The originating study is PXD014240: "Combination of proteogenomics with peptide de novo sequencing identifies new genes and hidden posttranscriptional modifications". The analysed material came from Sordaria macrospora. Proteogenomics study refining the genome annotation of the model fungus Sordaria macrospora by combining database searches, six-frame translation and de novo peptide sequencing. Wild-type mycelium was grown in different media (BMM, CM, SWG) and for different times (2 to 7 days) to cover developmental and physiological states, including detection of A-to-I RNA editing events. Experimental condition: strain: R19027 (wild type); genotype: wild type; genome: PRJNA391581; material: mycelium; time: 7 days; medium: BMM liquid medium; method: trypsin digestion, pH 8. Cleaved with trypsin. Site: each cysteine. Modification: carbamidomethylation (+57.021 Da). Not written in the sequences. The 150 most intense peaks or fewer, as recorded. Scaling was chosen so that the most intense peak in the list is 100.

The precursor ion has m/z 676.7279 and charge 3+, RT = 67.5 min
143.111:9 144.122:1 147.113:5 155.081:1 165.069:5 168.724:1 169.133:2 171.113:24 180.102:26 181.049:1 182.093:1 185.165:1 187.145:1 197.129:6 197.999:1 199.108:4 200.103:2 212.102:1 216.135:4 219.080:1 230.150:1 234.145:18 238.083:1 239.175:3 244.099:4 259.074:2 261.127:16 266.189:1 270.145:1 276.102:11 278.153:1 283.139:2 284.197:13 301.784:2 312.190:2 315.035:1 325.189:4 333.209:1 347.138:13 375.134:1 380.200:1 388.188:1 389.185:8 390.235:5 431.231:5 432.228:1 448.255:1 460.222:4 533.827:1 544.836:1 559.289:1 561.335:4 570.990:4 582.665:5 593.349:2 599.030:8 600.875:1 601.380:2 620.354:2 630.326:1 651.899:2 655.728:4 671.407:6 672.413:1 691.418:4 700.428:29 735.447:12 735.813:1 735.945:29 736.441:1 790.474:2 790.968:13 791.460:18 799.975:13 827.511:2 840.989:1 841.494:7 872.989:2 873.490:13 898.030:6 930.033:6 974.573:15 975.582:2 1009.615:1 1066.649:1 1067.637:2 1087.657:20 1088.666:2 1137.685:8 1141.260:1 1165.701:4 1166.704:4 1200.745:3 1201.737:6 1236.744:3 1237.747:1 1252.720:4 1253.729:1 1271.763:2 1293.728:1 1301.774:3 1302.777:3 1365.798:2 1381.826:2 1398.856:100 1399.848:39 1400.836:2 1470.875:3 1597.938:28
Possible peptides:
* AVLM[+15.9949]QAPTILFRPAIGVSK (prob. 99%)
Modifications: oxidation on M4
Intensity explained: 57%
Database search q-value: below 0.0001
Residues whose order the peaks leave open: A1-V2, P7-T8, P13-I15
Labelled peaks: 1398.856 = y13; 1399.848 = y13 M+1; 1597.938 = y15; 171.113 = b2; 1087.657 = y10; 234.145 = y2; 261.127 = internal LM[+15.9949]; 974.573 = y9; 347.138 = internal M[+15.9949]QA; 284.197 = b3; 790.968 = y15-NH3++; 735.447 = y14++; 276.102 = internal M[+15.9949]Q; 389.185 = internal LM[+15.9949]Q; 671.407 = y7; 390.235 = y4; 431.231 = b4; 147.113 = y1; 199.108 = internal PT; 460.222 = internal LM[+15.9949]QA; 691.418 = y13-NH3++; 216.135 = y2-H2O; 1200.745 = y11; 827.511 = y8; 1088.666 = y10 M+1; 872.989 = y16++; 975.582 = y9 M+1; 1381.826 = y13-NH3; 312.190 = internal PTI; 200.103 = internal QA; 790.474 = y15-H2O++; 840.989 = y16-CH4SO++; 559.289 = b5; 630.326 = b6; 600.875 = y11++; 270.145 = internal APT; 333.209 = y3; 266.189 = b3-H2O; 672.413 = y7 M+1